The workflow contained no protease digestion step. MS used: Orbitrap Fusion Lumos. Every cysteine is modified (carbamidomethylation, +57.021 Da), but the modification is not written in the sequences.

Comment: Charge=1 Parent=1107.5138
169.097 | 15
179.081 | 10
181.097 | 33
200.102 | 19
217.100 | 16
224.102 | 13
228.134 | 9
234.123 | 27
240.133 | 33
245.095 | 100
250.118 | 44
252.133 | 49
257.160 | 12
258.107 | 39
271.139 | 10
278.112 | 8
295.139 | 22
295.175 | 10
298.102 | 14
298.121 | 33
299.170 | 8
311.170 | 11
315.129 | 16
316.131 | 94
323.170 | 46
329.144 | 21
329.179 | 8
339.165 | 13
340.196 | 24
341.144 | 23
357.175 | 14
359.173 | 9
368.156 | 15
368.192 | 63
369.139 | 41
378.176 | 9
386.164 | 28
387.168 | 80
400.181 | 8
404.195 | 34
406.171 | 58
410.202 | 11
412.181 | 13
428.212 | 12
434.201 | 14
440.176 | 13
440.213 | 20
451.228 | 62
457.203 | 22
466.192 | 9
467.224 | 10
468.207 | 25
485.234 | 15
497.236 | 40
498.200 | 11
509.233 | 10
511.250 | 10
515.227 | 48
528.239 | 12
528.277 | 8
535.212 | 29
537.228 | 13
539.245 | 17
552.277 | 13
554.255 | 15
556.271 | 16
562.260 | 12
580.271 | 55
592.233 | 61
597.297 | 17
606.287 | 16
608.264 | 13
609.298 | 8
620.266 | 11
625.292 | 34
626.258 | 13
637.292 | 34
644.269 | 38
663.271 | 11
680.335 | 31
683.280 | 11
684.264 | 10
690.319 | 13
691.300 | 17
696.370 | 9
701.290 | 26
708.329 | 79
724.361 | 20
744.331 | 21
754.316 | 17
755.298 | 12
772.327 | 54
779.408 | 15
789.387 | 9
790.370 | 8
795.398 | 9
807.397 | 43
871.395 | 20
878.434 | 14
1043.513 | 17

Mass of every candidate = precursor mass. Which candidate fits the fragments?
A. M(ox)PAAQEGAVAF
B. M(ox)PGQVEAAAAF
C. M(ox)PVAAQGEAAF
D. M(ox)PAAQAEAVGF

A fits best. Match counts for b and y ions: 8 for A, 2 for B, 2 for C and 4 for D.

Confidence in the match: very high
Fragment annotation:
  245.095 b2 +M(ox)P
  316.131 b3 +A
  387.168 b4 +A
  515.227 b5 +Q
  644.269 b6 +E
  701.290 b7 +G
  772.327 b8 +A
  871.395 b9 +V
  181.097 b2-CH4SO
  252.133 b3-CH4SO
  323.170 b4-CH4SO
  451.228 b5-CH4SO
  498.200 b5-NH3
  580.271 b6-CH4SO
  626.258 b6-H2O
  637.292 b7-CH4SO
  683.280 b7-H2O
  684.264 b7-NH3
  708.329 b8-CH4SO
  754.316 b8-H2O
  755.298 b8-NH3
  807.397 b9-CH4SO
  878.434 b10-CH4SO
  217.100 a2
  359.173 a4
  744.331 a8
  1043.513 p-CH4SO
  228.134 int(GAV)
  240.133 int(PAA)
  258.107 int(EGA)
  271.139 int(AAQ)
  299.170 int(GAVA)
  315.129 int(QEG)
  329.144 int(AQE)
  357.175 int(EGAV)
  368.192 int(PAAQ)
  386.164 int(AQEG)
  400.181 int(AAQE)
  497.236 int(PAAQE)
  554.255 int(PAAQEG)